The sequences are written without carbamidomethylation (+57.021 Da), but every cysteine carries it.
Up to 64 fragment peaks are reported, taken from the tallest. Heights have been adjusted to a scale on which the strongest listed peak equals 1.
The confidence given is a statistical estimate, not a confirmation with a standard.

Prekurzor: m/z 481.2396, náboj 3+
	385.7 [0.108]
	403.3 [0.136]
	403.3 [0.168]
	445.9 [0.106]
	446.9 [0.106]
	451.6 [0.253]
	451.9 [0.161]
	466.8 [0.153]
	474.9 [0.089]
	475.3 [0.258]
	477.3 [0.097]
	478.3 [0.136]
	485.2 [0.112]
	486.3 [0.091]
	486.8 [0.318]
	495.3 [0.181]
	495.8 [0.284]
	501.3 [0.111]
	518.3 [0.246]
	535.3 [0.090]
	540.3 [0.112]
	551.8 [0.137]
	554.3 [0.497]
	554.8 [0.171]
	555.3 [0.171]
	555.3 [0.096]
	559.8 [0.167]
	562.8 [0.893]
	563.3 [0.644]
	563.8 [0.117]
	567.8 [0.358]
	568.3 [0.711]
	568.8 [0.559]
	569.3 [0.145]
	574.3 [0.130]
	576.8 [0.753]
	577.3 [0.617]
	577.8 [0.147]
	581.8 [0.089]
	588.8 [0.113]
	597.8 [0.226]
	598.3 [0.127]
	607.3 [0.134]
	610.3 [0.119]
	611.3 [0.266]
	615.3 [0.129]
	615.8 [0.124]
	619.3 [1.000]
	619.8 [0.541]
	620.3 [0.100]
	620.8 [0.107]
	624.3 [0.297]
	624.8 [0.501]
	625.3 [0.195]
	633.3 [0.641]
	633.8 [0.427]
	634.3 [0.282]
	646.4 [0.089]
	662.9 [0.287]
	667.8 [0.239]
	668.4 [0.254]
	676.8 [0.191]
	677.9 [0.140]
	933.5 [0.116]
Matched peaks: y6+ 624.3, b3+ 403.3, b4+ 518.3, b5+ 646.4, b8++ 466.8, b9++ 495.3, b10++ 576.8, b11++ 633.3, b12++ 676.8, b4-NH3+ 501.3
Putative IDs:
- RVFDKDGNGYISA | high
Error: -1.9 ppm; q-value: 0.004; Protein match: Calmodulin-1 (CALM1, P0DP23); Position in protein: 91-103; Measured neutral mass: 1440.697 Da; Peptide ends: one end was not made by the enzyme; Order taken from the database: R1-F3, D6-G7

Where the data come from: Derived from Homo sapiens. Proteogenomic atlas of the healthy human neural retina, combining long-read RNA sequencing, whole-genome sequencing and shotgun proteomics to find novel transcript and protein isoforms. Neural retina from three donors without visual impairment was digested with several proteases to maximise coverage and searched against a custom database of predicted novel open reading frames. Recorded for this sample: material: neural retina; clinical group: healthy (no visual impairment). Protease used: chymotrypsin. Recorded on timsTOF Pro 2. Fragment m/z values are accurate only to about 0.5.